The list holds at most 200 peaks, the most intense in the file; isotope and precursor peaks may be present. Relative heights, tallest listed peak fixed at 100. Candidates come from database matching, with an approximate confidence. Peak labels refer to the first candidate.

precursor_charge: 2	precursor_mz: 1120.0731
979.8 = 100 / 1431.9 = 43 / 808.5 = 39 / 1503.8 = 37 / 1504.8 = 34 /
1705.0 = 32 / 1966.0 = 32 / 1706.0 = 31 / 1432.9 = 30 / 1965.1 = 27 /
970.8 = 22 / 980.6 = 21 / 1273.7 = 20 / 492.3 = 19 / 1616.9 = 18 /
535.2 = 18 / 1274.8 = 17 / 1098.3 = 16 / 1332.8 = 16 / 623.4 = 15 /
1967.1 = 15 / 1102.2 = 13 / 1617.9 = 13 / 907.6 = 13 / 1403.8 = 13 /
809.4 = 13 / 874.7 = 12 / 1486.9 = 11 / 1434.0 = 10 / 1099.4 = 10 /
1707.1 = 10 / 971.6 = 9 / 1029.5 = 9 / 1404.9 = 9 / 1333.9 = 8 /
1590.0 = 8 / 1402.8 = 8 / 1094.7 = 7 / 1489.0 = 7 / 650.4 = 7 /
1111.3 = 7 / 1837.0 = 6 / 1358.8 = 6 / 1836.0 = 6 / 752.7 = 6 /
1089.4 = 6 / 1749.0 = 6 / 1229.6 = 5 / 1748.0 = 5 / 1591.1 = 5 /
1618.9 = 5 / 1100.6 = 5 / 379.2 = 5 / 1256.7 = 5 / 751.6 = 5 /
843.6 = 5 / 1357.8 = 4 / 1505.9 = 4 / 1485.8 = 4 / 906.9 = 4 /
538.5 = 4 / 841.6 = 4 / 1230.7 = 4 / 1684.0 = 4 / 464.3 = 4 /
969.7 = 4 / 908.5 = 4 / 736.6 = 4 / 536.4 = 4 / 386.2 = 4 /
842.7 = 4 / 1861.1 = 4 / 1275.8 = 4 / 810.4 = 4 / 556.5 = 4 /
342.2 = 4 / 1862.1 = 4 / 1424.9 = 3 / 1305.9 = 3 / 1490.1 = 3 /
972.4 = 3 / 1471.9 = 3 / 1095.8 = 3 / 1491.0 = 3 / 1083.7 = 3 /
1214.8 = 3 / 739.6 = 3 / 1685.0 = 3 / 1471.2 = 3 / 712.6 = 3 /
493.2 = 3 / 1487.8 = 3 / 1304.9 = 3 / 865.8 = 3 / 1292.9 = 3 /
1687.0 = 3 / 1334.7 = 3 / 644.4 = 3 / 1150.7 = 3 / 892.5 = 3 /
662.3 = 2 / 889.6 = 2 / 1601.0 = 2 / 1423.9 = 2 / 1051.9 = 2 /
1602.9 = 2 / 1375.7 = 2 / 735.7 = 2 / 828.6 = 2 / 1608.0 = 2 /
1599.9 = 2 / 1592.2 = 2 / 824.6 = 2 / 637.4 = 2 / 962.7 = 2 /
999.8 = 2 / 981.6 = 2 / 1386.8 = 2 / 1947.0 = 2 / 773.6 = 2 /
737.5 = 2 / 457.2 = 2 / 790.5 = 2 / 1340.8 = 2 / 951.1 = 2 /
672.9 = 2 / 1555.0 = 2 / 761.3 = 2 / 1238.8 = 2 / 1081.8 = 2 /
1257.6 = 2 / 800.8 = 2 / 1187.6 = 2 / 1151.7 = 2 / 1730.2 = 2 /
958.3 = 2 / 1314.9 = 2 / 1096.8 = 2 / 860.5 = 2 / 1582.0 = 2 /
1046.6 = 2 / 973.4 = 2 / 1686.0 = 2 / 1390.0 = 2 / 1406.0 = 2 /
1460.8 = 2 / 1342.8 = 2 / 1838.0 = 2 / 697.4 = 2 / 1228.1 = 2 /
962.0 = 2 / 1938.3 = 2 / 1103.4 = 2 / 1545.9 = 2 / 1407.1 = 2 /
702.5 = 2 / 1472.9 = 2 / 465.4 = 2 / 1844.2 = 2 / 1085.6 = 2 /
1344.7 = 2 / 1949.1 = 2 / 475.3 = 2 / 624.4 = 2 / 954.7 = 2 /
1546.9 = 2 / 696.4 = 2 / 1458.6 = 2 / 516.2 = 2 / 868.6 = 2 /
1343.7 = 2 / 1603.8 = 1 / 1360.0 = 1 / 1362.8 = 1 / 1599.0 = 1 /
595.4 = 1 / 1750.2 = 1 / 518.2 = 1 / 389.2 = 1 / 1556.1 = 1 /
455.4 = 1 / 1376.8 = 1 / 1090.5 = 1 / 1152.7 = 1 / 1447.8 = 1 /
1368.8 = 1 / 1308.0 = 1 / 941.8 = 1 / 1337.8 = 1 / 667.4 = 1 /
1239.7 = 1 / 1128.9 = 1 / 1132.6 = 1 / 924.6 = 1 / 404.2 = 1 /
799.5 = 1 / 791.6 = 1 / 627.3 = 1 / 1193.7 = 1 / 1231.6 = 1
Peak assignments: 535.2 (y4) | 650.4 (y5) | 808.5 (y7) | 907.6 (y8) | 1273.7 (y11) | 637.4 (y11(2+)) | 1402.8 (y12) | 1503.8 (y13) | 1616.9 (y14) | 1748.0 (y15) | 874.7 (y15(2+)) | 1861.1 (y16) | 979.8 (y17(2+)) | 1029.5 (y18(2+)) | 379.2 (b4) | 492.3 (b5) | 623.4 (b6) | 1332.8 (b12) | 1431.9 (b13) | 1489.0 (b14) | 1590.0 (b15) | 1705.0 (b16) | 1836.0 (b17) | 1965.1 (b18) | 386.2 (y3-H2O) | 790.5 (y7-H2O) | 889.6 (y8-H2O) | 1256.7 (y11-NH3) | 1485.8 (y13-H2O) | 1599.9 (y14-NH3) | 1471.9 (b14-NH3) | 1687.0 (b16-H2O) | 1947.0 (b18-H2O) | 464.3 (a5) | 1094.7 (a10) | 1403.8 (a13) | 493.2 (b5 M+1) | 536.4 (y4 M+1) | 624.4 (b6 M+1) | 791.6 (y7-H2O M+1) | 809.4 (y7 M+1) | 908.5 (y8 M+1) | 1257.6 (y11-NH3 M+1) | 1274.8 (y11 M+1) | 1333.9 (b12 M+1) | 1432.9 (b13 M+1) | 1472.9 (b14-NH3 M+1) | 1490.1 (b14 M+1) | 1504.8 (y13 M+1) | 1591.1 (b15 M+1) | 1601.0 (y14-NH3 M+1) | 1617.9 (y14 M+1) | 1706.0 (b16 M+1) | 1749.0 (y15 M+1) | 1837.0 (b17 M+1) | 1862.1 (y16 M+1) | 1966.0 (b18 M+1)
Top candidate: (pyro)-QAVPLMITERPLVGTDMEQK
Probability correct: 0.99
PTMs: cyclisation to pyroglutamate on the N-terminus
Formula: C97H163N25O31S2
Backbone bonds with an ion: 15 of 19
Precursor neutral mass: 2238.132 Da

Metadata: Experimental condition: run type: fraction series; organism: Methanosaeta and Candidatus Velamenicoccus archaeovorus (enrichment culture); material: cells; medium: methanogenic medium with limonene as carbon source; extract: 10 000 S pellet (10kS cells); fraction: gel slice 02. Proteins were digested with trypsin. Run on LTQ Orbitrap Velos, fragmented with CID. Fragment masses are of low resolution, good to about 0.5 m/z.